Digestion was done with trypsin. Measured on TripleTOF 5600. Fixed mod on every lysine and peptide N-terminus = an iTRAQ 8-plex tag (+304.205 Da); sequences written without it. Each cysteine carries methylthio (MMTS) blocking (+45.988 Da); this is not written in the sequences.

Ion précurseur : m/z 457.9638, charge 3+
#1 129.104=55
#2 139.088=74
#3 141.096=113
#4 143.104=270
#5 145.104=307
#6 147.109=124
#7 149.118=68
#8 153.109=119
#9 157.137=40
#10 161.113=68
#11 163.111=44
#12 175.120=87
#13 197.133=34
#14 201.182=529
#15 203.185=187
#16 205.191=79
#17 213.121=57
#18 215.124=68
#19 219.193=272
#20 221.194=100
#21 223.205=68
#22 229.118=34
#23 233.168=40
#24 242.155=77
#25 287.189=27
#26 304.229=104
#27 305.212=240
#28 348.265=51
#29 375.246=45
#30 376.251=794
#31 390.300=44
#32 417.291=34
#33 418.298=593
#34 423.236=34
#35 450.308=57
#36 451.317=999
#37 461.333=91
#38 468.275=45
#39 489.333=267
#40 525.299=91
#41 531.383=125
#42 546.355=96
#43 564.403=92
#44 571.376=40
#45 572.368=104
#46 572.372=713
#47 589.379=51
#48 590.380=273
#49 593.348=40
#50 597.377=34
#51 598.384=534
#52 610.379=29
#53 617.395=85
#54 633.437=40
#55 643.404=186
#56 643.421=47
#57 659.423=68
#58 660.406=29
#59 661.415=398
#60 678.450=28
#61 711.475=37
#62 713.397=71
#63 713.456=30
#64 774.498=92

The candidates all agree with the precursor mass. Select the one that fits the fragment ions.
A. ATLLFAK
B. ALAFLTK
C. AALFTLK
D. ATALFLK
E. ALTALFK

It is E, ALTALFK. Count of matched b and y ions: 3 for A, 3 for B, 3 for C, 5 for D and 8 for E.

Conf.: almost certain, 99%
Peak labels:
| m/z | ion |
|---|---|
| 451.317 | y1+ |
| 376.251 | b1+ |
| 572.372 | b3-H2O+ |
| 598.384 | y2+ |
| 661.415 | b4+ |
| 590.380 | b3+ |
| 489.333 | b2+ |
| 305.212 | whole tag |
| 643.404 | b4-H2O+ |
| 774.498 | b5+ |
| 461.333 | a2+ |
| 711.475 | y3+ |